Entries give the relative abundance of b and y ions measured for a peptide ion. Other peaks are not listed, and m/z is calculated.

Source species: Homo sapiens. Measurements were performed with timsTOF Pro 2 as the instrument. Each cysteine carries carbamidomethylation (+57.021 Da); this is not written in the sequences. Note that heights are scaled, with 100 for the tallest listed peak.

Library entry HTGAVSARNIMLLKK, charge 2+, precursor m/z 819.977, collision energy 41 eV
388.292;84 (y3)
466.241;49 (b5)
501.376;100 (y4)
632.416;70 (y5)
1138.579;49 (b11)
1251.663;64 (b12)

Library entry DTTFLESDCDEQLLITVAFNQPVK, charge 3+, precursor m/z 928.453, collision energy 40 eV
217.082;41 (b2)
246.181;74 (y2)
318.130;40 (b3)
343.234;48 (y3)
465.198;41 (b4)
471.293;42 (y4)
502.282;57 (y9(2+))
558.824;31 (y10(2+))
578.282;27 (b5)
585.336;44 (y5)
615.366;52 (y11(2+))
671.908;47 (y12(2+))
707.325;46 (b6)
732.404;56 (y6)
735.938;51 (y13(2+))
794.357;40 (b7)
803.441;100 (y7)
902.509;35 (y8)
909.384;55 (b8)
1003.557;65 (y9)
1039.017;40 (y18(2+))
1069.414;31 (b9)
1103.538;47 (y19(2+))
1116.641;15 (y10)
1160.080;31 (y20(2+))
1184.441;28 (b10)
1229.725;20 (y11)
1313.484;34 (b11)
1342.809;33 (y12)
1441.542;5 (b12)
1554.626;16 (b13)

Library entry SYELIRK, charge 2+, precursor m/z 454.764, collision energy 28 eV
303.214;71 (y2)
416.298;51 (y3)
529.382;43 (y4)
606.313;54 (b5)
658.425;100 (y5)
762.414;58 (b6)
821.488;39 (y6)

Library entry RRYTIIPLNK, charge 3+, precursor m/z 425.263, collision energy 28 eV
261.156;24 (y2)
289.164;41 (b4(2+))
345.706;35 (b5(2+))
374.240;21 (y3)
402.248;100 (b6(2+))
450.774;44 (b7(2+))
471.293;23 (y4)
507.316;48 (b8(2+))
564.338;38 (b9(2+))
577.320;22 (b4)
584.377;15 (y5)
690.405;22 (b5)
803.489;30 (b6)
900.541;14 (b7)
1013.625;23 (b8)

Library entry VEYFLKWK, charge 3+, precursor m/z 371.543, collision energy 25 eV
333.192;69 (y2)
361.223;93 (y5(2+))
442.755;82 (y6(2+))
461.287;52 (y3)
539.250;63 (b4)
574.371;100 (y4)
721.440;70 (y5)
884.503;65 (y6)

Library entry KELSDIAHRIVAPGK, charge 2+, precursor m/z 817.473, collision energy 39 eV
301.187;100 (y3)
371.229;35 (b3)
372.224;11 (y4)
471.293;43 (y5)
573.288;56 (b5)
584.377;48 (y6)
686.372;30 (b6)
740.478;37 (y7)
757.409;18 (b7)
877.537;29 (y8)
894.468;9 (b8)
948.574;29 (y9)
1050.569;32 (b9)
1061.658;21 (y10)
1163.653;16 (b10)
1176.685;9 (y11)
1262.722;25 (b11)
1263.717;32 (y12)
1333.759;27 (b12)